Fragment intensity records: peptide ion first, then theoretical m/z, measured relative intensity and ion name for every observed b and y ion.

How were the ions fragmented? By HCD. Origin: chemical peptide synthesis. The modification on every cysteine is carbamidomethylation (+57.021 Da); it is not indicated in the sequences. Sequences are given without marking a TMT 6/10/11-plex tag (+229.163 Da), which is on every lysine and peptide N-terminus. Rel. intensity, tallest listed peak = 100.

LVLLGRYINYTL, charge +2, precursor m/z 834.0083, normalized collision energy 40
233.150:21 [y2];
343.254:100 [b1];
441.310:39 [b6²⁺];
442.323:75 [b2];
555.407:69 [b3];
636.406:26 [b9²⁺];
668.491:44 [b4];
717.937:8 [b10²⁺];
725.512:14 [b5];
768.461:13 [b11²⁺];
999.526:11 [y8];
1112.610:20 [y9];
1225.694:26 [y10];
1324.762:30 [y11]

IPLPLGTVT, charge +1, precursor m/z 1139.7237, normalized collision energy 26
343.254:48 [b1];
440.307:5 [b2];
553.391:69 [b3];
587.340:57 [y6];
650.444:5 [b4];
700.424:4 [y7];
763.528:24 [b5];
797.477:100 [y8];
820.549:11 [b6];
921.597:22 [b7];
1020.665:43 [b8]

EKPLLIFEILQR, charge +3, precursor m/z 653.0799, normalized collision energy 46
175.119:53 [y1];
303.178:9 [y2];
358.739:26 [b2²⁺];
359.213:34 [b1];
407.265:17 [b3²⁺];
416.262:11 [y3];
463.807:71 [b4²⁺];
520.349:100 [b5²⁺];
529.346:31 [y4];
576.891:56 [b6²⁺];
650.426:18 [b7²⁺];
658.388:13 [y5];
714.947:16 [b8²⁺];
716.471:11 [b2];
771.489:3 [b9²⁺];
800.013:3 [y11²⁺];
805.457:27 [y6];
813.523:2 [b3];
918.541:18 [y7];
926.608:9 [b4];
1031.625:11 [y8];
1039.692:10 [b5];
1144.709:5 [y9];
1152.776:3 [b6];
1241.762:22 [y10]

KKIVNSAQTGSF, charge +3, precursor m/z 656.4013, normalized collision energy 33
166.086:61 [y1];
253.118:47 [y2];
310.140:6 [y3];
411.187:8 [y4];
472.847:4 [b2²⁺];
529.389:9 [b3²⁺];
539.246:3 [y5];
578.923:17 [b4²⁺];
587.428:3 [b1];
635.944:19 [b5²⁺];
679.460:29 [b6²⁺];
714.979:77 [b7²⁺];
779.008:100 [b8²⁺];
829.532:26 [b9²⁺];
858.043:32 [b10²⁺];
901.559:14 [b11²⁺]

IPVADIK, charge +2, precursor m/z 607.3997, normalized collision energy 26
343.254:94 [b1];
376.276:6 [y1];
436.276:9 [y6²⁺];
489.360:26 [y2];
539.375:2 [b3];
604.387:4 [y3];
610.413:2 [b4];
675.424:6 [y4];
725.440:18 [b5];
774.492:2 [y5];
838.524:2 [b6];
871.545:100 [y6]

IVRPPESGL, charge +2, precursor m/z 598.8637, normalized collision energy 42
132.102:33 [y1];
189.123:35 [y2];
276.155:12 [y3];
343.254:100 [b1];
348.242:6 [b4²⁺];
396.768:4 [b5²⁺];
442.323:51 [b2];
461.290:24 [b6²⁺];
502.251:25 [y5];
504.806:8 [b7²⁺];
533.316:10 [b8²⁺];
598.424:6 [b3];
599.304:61 [y6];
755.405:8 [y7];
854.473:31 [y8];
921.572:2 [b6]

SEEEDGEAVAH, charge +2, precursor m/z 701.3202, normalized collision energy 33
156.077:100 [y1];
227.114:58 [y2];
326.182:3 [y3];
446.245:3 [b2];
575.287:4 [b3];
704.330:11 [b4];
819.357:28 [b5];
876.378:12 [b6];
1005.421:42 [b7];
1076.458:69 [b8];
1175.526:38 [b9];
1246.564:33 [b10]

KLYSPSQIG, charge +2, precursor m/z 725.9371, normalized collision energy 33
189.123:3 [y2];
317.182:2 [y3];
475.807:17 [b4²⁺];
501.267:6 [y5];
524.334:1 [b5²⁺];
567.850:17 [b6²⁺];
587.428:5 [b1];
588.299:2 [y6];
631.879:100 [b7²⁺];
688.421:36 [b8²⁺];
700.512:4 [b2];
863.576:7 [b3];
950.608:12 [b4];
1134.692:4 [b6];
1262.751:4 [b7]